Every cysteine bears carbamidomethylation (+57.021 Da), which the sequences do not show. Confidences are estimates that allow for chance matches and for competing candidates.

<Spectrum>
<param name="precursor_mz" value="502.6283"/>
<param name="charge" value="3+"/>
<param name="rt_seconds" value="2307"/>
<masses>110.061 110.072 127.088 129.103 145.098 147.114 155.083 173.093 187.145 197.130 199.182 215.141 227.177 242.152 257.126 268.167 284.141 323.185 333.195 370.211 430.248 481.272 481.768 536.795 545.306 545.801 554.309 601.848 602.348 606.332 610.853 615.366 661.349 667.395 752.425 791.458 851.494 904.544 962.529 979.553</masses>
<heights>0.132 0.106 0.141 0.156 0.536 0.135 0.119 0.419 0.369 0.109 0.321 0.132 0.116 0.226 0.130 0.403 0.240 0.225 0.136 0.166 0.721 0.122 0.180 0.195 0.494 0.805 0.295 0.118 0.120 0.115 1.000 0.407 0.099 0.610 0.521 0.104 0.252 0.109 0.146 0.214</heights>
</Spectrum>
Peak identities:
  147.114 y1
  333.195 y2
  430.248 y3
  615.366 y5
  752.425 y6
  851.494 y7
  979.553 y8
  554.309 y9^2
  610.853 y10^2
  667.395 y11^2
  173.093 b2
  129.103 y1-H2O
  962.529 y8-NH3
  481.768 y8-NH3^2
  545.801 y9-NH3^2
  155.083 b2-H2O
  268.167 b3-H2O
  145.098 a2
  187.145 internal-TL-CO
  197.130 internal-TL-H2O
  199.182 internal-LL-CO
  215.141 internal-TL
  227.177 internal-LL
  242.152 internal-LQ
  257.126 internal-QQ
  284.141 internal-PW
  323.185 internal-HGK
  370.211 internal-LQQ
  110.072 imm. H
Potential peptides:
  ATLLQQVHGKPWK 99%
Theoretical neutral mass: 1504.8514 Da; Share of listed intensity explained: 84%; Backbone bonds with an ion: 10 of 12; Taxon: Homo sapiens; Order taken from the database: A1-T2, G9-K10

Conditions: The sample was sourced from Homo sapiens. Precursors were fragmented using HCD.